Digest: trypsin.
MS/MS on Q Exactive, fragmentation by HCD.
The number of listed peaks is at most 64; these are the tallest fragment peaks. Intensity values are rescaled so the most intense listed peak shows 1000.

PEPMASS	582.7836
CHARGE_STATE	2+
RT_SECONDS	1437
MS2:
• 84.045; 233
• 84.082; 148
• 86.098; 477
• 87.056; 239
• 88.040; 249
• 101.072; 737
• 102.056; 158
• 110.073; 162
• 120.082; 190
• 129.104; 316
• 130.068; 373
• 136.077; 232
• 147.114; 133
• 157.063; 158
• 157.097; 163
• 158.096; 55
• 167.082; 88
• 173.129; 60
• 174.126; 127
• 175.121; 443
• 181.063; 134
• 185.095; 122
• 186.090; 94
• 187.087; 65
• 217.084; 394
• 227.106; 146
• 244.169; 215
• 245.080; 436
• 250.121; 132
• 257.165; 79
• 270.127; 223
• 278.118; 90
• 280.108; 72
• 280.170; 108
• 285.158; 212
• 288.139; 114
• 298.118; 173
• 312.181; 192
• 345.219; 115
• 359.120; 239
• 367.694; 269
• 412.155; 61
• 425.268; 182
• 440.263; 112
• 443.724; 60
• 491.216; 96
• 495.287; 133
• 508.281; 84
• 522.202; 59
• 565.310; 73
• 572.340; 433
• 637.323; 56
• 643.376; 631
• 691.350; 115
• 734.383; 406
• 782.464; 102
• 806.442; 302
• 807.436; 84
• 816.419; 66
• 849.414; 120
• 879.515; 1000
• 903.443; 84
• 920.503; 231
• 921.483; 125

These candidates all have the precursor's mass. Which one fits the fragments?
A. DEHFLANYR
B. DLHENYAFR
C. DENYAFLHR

C fits best. The b and y ions that match come to 2 for A, 1 for B and 8 for C.

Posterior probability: 99%
Fragment ions:
mz,ion
175.121,y_1+
312.181,y_2+
425.268,y_3+
572.340,y_4+
643.376,y_5+
806.442,y_6+
245.080,b_2+
359.120,b_3+
158.096,y_1-NH3+
88.040,a_1+
217.084,a_2+
84.045,E-H2O immonium
86.098,L/I immonium
87.056,N immonium
102.056,E immonium
110.073,H immonium
120.082,F immonium
136.077,Y immonium